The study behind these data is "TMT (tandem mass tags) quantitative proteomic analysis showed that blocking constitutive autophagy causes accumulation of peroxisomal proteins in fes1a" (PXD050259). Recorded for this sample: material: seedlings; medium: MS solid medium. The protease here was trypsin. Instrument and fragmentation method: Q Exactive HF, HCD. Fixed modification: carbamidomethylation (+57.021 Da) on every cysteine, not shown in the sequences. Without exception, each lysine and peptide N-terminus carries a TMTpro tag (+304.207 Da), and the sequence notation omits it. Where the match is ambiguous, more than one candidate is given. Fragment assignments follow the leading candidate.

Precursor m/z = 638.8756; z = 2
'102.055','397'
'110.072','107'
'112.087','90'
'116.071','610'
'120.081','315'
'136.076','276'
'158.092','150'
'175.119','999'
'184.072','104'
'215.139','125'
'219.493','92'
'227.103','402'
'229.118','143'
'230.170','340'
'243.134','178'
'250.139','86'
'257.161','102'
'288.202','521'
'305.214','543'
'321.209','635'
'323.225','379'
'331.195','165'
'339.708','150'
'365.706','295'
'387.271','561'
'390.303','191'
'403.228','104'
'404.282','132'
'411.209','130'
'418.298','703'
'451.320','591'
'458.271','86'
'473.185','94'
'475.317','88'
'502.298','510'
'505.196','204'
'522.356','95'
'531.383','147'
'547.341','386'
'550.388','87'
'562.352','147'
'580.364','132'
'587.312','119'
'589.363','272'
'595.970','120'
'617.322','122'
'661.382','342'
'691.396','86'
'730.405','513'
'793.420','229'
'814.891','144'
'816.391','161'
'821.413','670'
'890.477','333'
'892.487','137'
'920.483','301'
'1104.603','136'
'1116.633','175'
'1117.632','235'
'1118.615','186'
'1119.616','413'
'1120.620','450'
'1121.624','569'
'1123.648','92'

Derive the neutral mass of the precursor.
Result 1275.737 Da; calc: (m/z − 1.00728) × 2.

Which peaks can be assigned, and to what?
175.12,y1 +R
387.27,y3 +LV
502.30,y4 +D
617.32,y5 +D
418.30,b1 +L
531.38,b2 +L
890.48,b5 +EDD
158.09,y1-NH3
257.16,y2-NH3
390.30,a1
473.19,internal-LEDD
102.06,immonium E
112.09,immonium R-NH3
305.21,cleaved tag

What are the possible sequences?
LLEDDLVR
Probability correct: 0.99

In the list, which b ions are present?
b1, b2 and b5.